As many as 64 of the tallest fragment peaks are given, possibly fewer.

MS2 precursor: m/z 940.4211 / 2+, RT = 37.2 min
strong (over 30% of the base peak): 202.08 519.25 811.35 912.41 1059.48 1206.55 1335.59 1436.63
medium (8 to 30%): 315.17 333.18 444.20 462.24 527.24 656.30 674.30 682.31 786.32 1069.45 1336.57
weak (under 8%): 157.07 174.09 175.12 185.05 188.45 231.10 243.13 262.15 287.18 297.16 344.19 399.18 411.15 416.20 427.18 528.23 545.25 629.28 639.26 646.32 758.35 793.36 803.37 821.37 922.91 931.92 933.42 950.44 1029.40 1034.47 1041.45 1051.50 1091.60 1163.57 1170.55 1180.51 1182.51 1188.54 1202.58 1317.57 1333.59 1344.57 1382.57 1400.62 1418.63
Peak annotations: 1059.48 [y9+] | 1436.63 [y12+] | 912.41 [y8+] | 1206.55 [y10+] | 1335.59 [y11+] | 202.08 [b2+] | 519.25 [y5+] | 811.35 [y7+] | 682.31 [y6+] | 444.20 [b4+] | 315.17 [b3+] | 527.24 [b5-H2O+] | 656.30 [b6-H2O+] | 674.30 [b6+] | 333.18 [y3+] | 462.24 [y4+] | 175.12 [y1+] | 262.15 [y2+] | 821.37 [b7+] | 185.05 [b2-NH3+] | 243.13 [LE internal] | 803.37 [b7-H2O+] | 1180.51 [b10-H2O+] | 528.23 [b5-NH3+] | 1400.62 [b12-H2O+] | 287.18 [a3+] | 297.16 [b3-H2O+] | 427.18 [b4-NH3+] | 545.25 [b5+] | 793.36 [y7-H2O+] | 931.92 [prec-NH3++] | 1317.57 [y11-H2O+] | 174.09 [a2+] | 231.10 [ET internal] | 1041.45 [y9-H2O+] | 1188.54 [y10-H2O+] | 1344.57 [b11-NH3+] | 1418.63 [b12+]
Top hit: SNLETEFFTEYGEASR
Conf.: 0.99
Mods: none
Calculated mass: 1878.8272 Da
Precursor mass error: +0.2 ppm
Bonds covered: 14 of 15
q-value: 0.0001
Observed mass: 1878.828 Da
Order taken from the database: S1-N2

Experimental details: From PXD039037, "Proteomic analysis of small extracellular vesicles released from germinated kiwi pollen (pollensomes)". The sample was taken from Actinidia chinensis. Recorded for this sample: material: extracellular vesicles from pollen; treatment: germinated pollen; medium: germination medium (10% sucrose, boric acid, calcium nitrate). The sample was digested using trypsin. Instrument | TripleTOF 6600.